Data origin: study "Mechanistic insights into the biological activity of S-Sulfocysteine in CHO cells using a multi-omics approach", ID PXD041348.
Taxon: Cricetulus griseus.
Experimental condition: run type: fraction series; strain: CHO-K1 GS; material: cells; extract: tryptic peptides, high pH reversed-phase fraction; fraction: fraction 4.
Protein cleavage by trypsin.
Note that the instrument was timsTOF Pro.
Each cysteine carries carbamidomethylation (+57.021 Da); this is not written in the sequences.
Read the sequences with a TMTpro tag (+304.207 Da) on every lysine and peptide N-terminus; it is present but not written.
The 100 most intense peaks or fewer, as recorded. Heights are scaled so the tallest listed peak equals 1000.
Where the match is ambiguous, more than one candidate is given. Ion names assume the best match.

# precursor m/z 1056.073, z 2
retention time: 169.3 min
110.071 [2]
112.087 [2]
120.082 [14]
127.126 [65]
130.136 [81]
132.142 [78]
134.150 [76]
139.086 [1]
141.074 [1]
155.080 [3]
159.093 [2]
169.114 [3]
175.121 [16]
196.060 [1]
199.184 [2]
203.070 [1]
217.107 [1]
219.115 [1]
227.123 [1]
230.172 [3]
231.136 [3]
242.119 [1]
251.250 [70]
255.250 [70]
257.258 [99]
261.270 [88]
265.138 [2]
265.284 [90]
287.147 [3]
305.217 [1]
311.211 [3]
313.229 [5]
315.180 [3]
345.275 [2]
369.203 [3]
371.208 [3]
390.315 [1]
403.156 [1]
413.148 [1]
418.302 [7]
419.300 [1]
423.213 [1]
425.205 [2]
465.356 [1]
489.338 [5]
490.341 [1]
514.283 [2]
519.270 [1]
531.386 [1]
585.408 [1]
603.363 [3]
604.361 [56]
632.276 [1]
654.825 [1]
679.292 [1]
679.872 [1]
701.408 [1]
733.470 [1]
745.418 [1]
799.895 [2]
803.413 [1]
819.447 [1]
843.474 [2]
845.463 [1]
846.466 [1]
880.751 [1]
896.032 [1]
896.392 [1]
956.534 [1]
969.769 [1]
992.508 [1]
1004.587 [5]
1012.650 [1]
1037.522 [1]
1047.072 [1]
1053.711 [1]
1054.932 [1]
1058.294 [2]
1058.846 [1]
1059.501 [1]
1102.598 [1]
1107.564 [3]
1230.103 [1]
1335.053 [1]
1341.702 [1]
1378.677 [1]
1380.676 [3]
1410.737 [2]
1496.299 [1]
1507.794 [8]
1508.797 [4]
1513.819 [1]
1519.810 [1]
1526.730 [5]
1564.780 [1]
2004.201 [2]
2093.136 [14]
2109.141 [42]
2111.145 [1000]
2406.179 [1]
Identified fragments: 175.12 [y1]; 585.41 [y5]; 1004.59 [y9]; 1410.74 [y13]; 1507.79 [y14]; 418.30 [b1]; 489.34 [b2]; 604.36 [b3]; 701.41 [b4]; 845.46 [b6]; 1107.56 [b8]; 1526.73 [b12]; 1102.60 [y10-NH3]; 803.41 [y15-NH3 2+]; 1047.07 [prec-H2O 2+]; 2111.15 [prec]; 112.09 [imm(R-NH3)]; 120.08 [imm(F)]; 305.22 [tag ion]; 127.13 [tag reporter]; 130.14 [tag reporter]; 132.14 [tag reporter]; 134.15 [tag reporter]; 490.34 [b2 13C]; 846.47 [b6 13C]; 1508.80 [y14 13C]
Proposed peptide: LADPGSFDSNAFALLLR
Confidence: 60%
Measured neutral mass: 2110.131 Da